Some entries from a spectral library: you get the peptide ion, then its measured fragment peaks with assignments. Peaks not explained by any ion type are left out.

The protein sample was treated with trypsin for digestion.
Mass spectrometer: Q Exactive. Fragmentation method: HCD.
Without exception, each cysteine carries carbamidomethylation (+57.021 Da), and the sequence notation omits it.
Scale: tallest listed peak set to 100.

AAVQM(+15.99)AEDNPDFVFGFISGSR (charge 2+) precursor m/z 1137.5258
1. 101.071	16.2% (immonium Q)
2. 120.081	25.6% (immonium F)
3. 143.082	10.1% (b2)
4. 175.119	27.7% (y1)
5. 201.123	8.0% (int IS)
6. 219.080	9.8% (int M(+15.99)A)
7. 228.135	27.9% (int VQ)
8. 242.151	21.3% (b3)
9. 262.151	10.8% (y2)
10. 276.102	12.2% (int QM(+15.99))
11. 299.172	8.1% (int AVQ)
12. 319.174	20.5% (y3)
13. 370.211	13.0% (b4)
14. 406.206	61.5% (y4)
15. 517.244	19.5% (b5)
16. 519.291	33.1% (y5)
17. 524.286	7.8% (b6-CH4SO)
18. 588.280	14.4% (b6)
19. 666.362	13.1% (y6)
20. 717.325	12.2% (b7)
21. 723.381	55.9% (y7)
22. 832.351	12.6% (b8)
23. 870.449	81.3% (y8)
24. 929.362	8.5% (b9-NH3)
25. 946.391	13.2% (b9)
26. 969.520	32.4% (y9)
27. 1008.458	10.7% (y18-NH3²⁺)
28. 1116.591	26.4% (y10)
29. 1231.617	11.7% (y11)
30. 1328.668	100.0% (y12)
31. 1442.711	27.4% (y13)
32. 1557.739	26.6% (y14)
33. 1686.779	18.9% (y15)
34. 1757.823	22.0% (y16)
Certainty: very high